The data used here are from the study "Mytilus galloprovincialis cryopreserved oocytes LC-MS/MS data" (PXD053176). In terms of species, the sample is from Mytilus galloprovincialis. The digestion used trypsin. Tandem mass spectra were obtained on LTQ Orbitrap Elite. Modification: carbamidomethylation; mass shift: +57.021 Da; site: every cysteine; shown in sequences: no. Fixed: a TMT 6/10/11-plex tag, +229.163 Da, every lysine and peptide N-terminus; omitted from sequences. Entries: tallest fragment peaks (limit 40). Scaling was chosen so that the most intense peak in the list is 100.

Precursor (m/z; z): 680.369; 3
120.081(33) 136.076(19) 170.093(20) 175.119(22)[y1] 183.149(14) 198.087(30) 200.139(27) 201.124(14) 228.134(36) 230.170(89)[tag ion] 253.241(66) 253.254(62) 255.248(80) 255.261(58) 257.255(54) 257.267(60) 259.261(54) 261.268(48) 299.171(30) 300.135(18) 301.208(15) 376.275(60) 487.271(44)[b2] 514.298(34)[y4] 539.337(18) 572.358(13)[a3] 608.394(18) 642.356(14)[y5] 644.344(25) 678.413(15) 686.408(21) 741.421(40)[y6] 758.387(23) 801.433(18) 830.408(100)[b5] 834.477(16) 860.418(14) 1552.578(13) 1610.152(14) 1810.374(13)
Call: EQLDDINQLVQPIER
Reliability: fairly confident, 90%
PTMs: only the fixed ones
Chemical formula: C85[13C]4H148N23[15N]O30
Monoisotopic mass: 2038.0898 Da
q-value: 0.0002
Protein's organism: Mytilus galloprovincialis
Measured neutral mass: 2038.085 Da
Order taken from the database: E1-Q2, L3-D5, I6-L9, P12-E14